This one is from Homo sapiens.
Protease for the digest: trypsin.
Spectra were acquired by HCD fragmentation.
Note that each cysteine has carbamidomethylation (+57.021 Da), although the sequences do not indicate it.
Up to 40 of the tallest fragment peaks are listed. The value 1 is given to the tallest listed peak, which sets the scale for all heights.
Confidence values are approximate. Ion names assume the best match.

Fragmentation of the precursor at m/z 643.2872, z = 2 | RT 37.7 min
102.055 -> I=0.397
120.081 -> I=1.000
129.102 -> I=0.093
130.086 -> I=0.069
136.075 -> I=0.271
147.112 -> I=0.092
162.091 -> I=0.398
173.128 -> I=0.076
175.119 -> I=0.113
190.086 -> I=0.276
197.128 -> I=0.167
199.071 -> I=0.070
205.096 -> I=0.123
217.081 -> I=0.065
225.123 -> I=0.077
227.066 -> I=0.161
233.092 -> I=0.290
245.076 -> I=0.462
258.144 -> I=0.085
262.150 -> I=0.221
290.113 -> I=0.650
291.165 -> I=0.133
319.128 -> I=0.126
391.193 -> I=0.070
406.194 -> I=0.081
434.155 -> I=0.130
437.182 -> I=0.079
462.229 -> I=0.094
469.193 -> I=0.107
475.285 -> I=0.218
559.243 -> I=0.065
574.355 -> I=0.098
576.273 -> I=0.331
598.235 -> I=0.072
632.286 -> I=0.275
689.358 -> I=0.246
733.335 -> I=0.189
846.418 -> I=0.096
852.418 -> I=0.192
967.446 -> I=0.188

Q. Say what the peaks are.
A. imm. E 102.055, imm. F 120.081, imm. Y 136.075, a_1 162.091, y_1 175.119, b_1 190.086, int(ES-H2O) 199.071, int(ES) 217.081, int(ED-H2O) 227.066, int(ED) 245.076, y_2 262.150, b_2 319.128, y_3 391.193, b_3 434.155, y_4 462.229, y_5-NH3 559.243, y_5 576.273, y_6 689.358, y_7 852.418, y_8 967.446

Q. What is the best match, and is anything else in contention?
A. {"[Acetyl]-FEDYLNAESR": "firm"}

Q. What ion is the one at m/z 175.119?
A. The ion y_1 accounts for m/z 175.119: the last residue (R), charge 1+.